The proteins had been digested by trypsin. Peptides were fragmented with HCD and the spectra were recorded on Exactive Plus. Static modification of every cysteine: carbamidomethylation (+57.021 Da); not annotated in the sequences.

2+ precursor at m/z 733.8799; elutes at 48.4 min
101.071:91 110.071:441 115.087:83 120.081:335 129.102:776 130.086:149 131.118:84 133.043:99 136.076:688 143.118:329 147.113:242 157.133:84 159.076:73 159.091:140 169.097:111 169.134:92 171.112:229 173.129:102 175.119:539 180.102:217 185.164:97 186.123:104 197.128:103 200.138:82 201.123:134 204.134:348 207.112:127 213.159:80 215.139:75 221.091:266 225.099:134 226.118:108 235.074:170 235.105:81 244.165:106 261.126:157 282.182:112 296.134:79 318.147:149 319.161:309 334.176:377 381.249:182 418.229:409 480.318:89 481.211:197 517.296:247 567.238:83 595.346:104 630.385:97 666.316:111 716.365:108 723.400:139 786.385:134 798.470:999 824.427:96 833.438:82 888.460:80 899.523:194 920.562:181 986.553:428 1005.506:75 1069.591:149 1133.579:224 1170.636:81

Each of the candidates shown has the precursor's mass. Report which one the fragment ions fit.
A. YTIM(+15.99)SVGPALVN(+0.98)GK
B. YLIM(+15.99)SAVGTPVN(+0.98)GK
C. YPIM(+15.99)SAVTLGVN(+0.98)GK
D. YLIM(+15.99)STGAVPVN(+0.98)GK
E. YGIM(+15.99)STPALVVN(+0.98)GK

Option E. Ion matches (b and y): 4 for A, 4 for B, 5 for C, 4 for D and 13 for E.

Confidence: 99%
Explained peaks: 147.113 [y1 +K], 204.134 [y2 +G], 319.161 [y3 +N(+0.98)], 418.229 [y4 +V], 517.296 [y5 +V], 630.385 [y6 +L], 798.470 [y8 +PA], 899.523 [y9 +T], 986.553 [y10 +S], 1133.579 [y11 +M(+15.99)], 221.091 [b2 +YG], 334.176 [b3 +I], 481.211 [b4 +M(+15.99)], 129.102 [y1-H2O], 130.086 [y1-NH3], 186.123 [y2-H2O], 1069.591 [y11-CH4SO], 143.118 [int. GI-CO], 169.097 [int. PA], 171.112 [int. GI], 185.164 [int. LV-CO], 213.159 [int. LV], 235.074 [int. M(+15.99)S], 261.126 [int. IM(+15.99)], 282.182 [int. PAL], 318.147 [int. GIM(+15.99)], 381.249 [int. PALV], 480.318 [int. PALVV], 595.346 [int. PALVVN(+0.98)], 136.076 [immonium Y]